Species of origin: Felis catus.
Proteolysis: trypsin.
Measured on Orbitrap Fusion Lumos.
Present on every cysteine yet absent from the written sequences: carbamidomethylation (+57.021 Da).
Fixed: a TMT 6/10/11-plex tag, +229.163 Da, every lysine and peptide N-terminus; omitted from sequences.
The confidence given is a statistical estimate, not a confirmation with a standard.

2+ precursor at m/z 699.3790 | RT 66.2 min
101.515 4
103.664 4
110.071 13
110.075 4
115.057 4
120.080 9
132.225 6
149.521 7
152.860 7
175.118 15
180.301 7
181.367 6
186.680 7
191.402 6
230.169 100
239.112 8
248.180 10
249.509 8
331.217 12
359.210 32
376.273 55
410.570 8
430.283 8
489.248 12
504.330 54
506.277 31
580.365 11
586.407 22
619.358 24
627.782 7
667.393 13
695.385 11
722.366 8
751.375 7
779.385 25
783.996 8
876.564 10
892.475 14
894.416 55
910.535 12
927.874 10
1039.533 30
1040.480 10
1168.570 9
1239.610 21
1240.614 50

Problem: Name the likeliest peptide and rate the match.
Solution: EFLCDQK [very strong, 99%]

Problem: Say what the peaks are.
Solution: 376.273 -> y_1, 504.330 -> y_2, 892.475 -> y_5, 1039.533 -> y_6, 359.210 -> b_1, 506.277 -> b_2, 619.358 -> b_3, 779.385 -> b_4, 894.416 -> b_5, 331.217 -> a_1, 120.080 -> imm F, 230.169 -> intact tag

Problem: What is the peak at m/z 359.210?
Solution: Assignment for m/z 359.210: b_1, i.e. the first residue (E), charge 1+.

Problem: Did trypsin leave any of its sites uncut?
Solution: The peptide contains none.

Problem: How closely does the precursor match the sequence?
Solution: The calculated m/z is 699.3786, so the error is +0.6 ppm.

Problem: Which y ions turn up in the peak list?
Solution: y1, y2, y5 and y6.